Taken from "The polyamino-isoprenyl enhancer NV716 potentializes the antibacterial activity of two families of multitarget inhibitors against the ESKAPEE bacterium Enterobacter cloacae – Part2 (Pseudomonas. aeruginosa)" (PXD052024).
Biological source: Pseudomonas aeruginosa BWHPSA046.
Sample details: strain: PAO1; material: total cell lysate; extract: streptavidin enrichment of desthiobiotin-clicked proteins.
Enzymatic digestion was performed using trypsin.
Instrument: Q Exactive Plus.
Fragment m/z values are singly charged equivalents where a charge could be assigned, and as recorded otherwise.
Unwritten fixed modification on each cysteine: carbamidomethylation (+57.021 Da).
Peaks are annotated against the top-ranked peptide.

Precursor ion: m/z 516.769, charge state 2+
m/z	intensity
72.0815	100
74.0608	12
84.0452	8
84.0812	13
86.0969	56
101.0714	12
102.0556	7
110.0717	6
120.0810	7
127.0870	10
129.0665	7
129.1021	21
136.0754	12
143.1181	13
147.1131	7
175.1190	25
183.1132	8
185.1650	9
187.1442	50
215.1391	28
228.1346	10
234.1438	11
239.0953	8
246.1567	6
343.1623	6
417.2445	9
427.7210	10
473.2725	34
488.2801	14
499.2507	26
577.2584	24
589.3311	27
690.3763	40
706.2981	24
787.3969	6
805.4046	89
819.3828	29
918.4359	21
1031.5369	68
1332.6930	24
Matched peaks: 72.0815 is imm V | 805.4046 is y7 | 86.0969 is imm L/I | 690.3763 is y6 | 589.3311 is y5 | 175.1190 is y1 | 488.2801 is y4 | 101.0714 is a2 | 74.0608 is imm T | 228.1346 is b3 | 417.2445 is y3 | 84.0452 is imm E-H2O | 129.0665 is b2 | 102.0556 is imm E | 787.3969 is y7-H2O | 343.1623 is b4
Top hit: AGVDTTALER (firm, 99%)
Monoisotopic mass: 1031.5247 Da
Matched intensity: 48%
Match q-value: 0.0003
Neutral mass: 1031.523 Da
Order not shown by the fragments: A1-G2, L8-E9